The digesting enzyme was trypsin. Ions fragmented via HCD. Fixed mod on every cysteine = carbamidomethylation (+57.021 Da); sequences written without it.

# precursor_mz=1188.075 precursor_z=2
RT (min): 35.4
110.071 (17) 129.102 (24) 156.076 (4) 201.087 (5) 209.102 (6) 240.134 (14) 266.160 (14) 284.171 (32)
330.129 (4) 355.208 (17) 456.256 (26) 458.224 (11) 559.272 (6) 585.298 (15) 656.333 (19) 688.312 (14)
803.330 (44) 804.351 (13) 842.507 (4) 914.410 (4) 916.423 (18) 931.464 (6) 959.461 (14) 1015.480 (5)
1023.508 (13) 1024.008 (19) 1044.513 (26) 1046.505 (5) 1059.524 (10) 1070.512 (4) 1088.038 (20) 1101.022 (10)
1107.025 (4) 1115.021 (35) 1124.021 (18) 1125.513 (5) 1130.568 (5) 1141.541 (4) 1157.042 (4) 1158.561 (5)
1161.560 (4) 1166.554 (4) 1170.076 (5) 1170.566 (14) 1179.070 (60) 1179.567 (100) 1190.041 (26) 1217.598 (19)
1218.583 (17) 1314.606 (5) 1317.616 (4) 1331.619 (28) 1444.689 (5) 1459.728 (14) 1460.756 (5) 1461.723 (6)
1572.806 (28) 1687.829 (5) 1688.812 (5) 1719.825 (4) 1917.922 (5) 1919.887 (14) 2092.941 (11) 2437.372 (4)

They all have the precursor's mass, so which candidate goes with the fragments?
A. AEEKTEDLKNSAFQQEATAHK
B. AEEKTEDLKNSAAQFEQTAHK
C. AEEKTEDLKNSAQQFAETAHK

The answer is C. The matched b and y ions number 28 for A, 26 for B and 31 for C.

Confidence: 0.99
What each peak is:
284.171  y2+
355.208  y3+
456.256  y4+
585.298  y5+
656.333  y6+
931.464  y8+
1059.524  y9+
1130.568  y10+
1217.598  y11+
1331.619  y12+
1459.728  y13+
1572.806  y14+
1687.829  y15+
1917.922  y17+
959.461  y17++
1023.508  y18++
1088.038  y19++
201.087  b2+
330.129  b3+
458.224  b4+
559.272  b5+
688.312  b6+
803.330  b7+
916.423  b8+
1044.513  b9+
1158.561  b10+
1444.689  b13+
1719.825  b15+
1919.887  b17+
1046.505  b19++
1115.021  b20++
129.102  y1-H2O+
266.160  y2-H2O+
1314.606  y12-NH3+
1141.541  b10-NH3+
1179.070  prec-H2O++
1179.567  prec-NH3++
209.102  internal AH
110.071  H immonium
1024.008  y18++ M+1